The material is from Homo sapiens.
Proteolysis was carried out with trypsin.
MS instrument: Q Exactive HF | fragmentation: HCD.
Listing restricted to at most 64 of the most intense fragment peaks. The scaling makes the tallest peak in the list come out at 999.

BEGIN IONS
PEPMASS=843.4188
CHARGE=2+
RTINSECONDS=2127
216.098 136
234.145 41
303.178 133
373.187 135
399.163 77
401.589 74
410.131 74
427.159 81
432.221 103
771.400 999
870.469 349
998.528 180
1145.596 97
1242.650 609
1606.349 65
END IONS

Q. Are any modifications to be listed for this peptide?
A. The answer is no.

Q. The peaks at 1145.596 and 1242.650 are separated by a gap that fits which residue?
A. With a residue mass of 97.053, proline (P) matches the gap of 97.054.

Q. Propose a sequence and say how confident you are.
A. TNNNPFQVPIEEQR
P(correct): 99%

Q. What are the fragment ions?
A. 303.178 = y2, 432.221 = y3, 771.400 = y6, 870.469 = y7, 998.528 = y8, 1145.596 = y9, 1242.650 = y10, 216.098 = b2, 427.159 = b4-NH3, 373.187 = int PFQ

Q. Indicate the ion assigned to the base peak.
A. The peak at m/z 771.400 is y6: the last 6 residues (PIEEQR), charge 1+.

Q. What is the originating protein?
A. Transcription factor p65 (RELA, Q04206), residues 136 to 149.

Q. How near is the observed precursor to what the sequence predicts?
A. That is an error of +3.6 ppm, since the calculated m/z is 843.4157.